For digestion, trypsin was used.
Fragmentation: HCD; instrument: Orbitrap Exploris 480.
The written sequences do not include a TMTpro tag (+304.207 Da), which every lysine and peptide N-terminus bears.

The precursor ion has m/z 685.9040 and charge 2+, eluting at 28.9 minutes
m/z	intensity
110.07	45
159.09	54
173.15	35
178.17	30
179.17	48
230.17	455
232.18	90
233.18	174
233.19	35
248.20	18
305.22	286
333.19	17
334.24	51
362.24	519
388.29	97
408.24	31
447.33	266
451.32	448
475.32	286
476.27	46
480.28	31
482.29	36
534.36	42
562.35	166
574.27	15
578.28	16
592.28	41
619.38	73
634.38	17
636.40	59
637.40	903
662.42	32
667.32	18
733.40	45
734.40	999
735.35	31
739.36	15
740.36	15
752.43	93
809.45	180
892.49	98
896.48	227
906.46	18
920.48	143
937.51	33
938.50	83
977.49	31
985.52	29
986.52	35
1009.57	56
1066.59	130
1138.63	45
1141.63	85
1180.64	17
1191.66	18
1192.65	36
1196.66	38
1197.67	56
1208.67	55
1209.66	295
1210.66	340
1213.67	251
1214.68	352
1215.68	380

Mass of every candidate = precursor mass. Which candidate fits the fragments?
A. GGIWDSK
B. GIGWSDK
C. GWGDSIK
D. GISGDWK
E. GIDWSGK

The peptide is GISGDWK (D). The matched b and y ions number 4 for A, 6 for B, 4 for C, 12 for D and 6 for E.

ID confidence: 99%
Interpreted peaks:
m/z 159.09: Imm-W
m/z 305.22: whole tag
m/z 334.24: a1
m/z 362.24: b1
m/z 447.33: a2
m/z 451.32: y1
m/z 475.32: b2
m/z 534.36: a3
m/z 562.35: b3
m/z 619.38: b4
m/z 637.40: y2
m/z 734.40: b5
m/z 752.43: y3
m/z 809.45: y4
m/z 892.49: a6
m/z 896.48: y5
m/z 920.48: b6
m/z 1009.57: y6